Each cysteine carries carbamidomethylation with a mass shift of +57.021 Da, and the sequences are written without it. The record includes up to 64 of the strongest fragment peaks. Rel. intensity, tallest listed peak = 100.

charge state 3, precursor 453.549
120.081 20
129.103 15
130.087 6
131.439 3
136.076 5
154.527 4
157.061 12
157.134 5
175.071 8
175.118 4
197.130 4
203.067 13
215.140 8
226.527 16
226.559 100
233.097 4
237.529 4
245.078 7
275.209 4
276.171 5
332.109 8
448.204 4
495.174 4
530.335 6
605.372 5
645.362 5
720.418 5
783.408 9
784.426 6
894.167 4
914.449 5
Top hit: SDELMTEMFKK (0.99)
Mods: none | Calculated monoisotopic mass: 1357.6258 Da | Intensity explained: 29% | Cleavages seen: 5 of 10
Fragment matches:
275.209 → y2+
783.408 → y6+
914.449 → y7+
203.067 → b2+
332.109 → b3+
129.103 → y1-H2O+
130.087 → y1-NH3+
175.071 → a2+
120.081 → imm(F)

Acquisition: Sample source (organism): Fomitopsis pinicola. Digested with trypsin. Instrument of acquisition: Orbitrap Exploris 480.